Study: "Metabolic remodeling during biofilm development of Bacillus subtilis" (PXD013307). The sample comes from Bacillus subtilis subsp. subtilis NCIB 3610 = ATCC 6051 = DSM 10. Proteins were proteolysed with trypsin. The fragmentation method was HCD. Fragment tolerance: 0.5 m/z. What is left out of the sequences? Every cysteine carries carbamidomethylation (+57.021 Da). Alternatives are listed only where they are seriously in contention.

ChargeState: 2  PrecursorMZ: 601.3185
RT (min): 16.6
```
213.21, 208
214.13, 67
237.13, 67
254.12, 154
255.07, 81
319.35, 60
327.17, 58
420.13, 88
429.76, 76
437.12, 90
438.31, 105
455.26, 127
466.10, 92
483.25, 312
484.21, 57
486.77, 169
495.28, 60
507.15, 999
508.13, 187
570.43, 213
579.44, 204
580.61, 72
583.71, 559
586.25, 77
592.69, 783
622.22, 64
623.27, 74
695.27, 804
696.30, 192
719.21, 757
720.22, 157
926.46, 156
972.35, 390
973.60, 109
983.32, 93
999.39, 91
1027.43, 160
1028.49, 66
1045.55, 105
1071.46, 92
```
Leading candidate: LVNRPDSSGTR (very strong, 99%)
Elemental formula: C48H84N18O18
Monoisotopic mass: 1200.6211 Da
Share of listed intensity explained: 73%
Source protein: Phosphate-binding protein PstS (pstS, P46338)
Interpreted peaks:
ion	m/z
y4	420.13
y5	507.15
y5++	254.12
y6	622.22
y7	719.21
y8++	438.31
y9++	495.28
b2	213.21
b3	327.17
b4	483.25
b6	695.27
b9	926.46
b10	1027.43
y9-NH3	972.35
y10-NH3	1071.46
b4-NH3	466.10
a4	455.26
p-H2O++	592.69
b4 13C	484.21
y5 13C	508.13
b6 13C	696.30
y7 13C	720.22
b10 13C	1028.49